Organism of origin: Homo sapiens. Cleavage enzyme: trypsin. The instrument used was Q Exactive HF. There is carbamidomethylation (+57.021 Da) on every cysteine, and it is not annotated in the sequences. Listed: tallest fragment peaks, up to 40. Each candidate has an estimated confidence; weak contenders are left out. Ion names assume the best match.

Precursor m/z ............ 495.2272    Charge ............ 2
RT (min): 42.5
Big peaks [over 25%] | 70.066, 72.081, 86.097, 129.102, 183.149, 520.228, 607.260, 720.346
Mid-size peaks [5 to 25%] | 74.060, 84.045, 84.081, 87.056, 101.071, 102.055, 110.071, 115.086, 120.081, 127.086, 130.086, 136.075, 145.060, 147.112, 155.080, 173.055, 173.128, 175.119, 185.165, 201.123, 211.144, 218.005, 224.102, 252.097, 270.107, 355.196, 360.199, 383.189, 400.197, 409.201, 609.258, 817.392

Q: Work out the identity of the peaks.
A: 607.260 (y5) | 70.066 (immonium P) | 86.097 (immonium L/I) | 183.149 (int. PL-CO) | 520.228 (y4) | 720.346 (y6) | 252.097 (b3-H2O) | 409.201 (y7++) | 175.119 (y1) | 211.144 (int. PL) | 270.107 (b3) | 360.199 (y3) | 84.045 (immonium Q-NH3) | 355.196 (a4) | 817.392 (y7) | 173.128 (int. LS-CO) | 173.055 (b2) | 145.060 (a2) | 155.080 (int. GP) | 101.071 (immonium Q) | 400.197 (y7-H2O++) | 383.189 (b4) | 127.086 (int. GP-CO) | 201.123 (int. LS)

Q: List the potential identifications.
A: N(deam)GPLSCGQR - 98%

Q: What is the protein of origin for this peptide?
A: Coagulation factor XII (F12, P00748), residues 354 to 362.

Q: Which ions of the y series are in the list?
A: y1, y3, y4, y5, y6 and y7.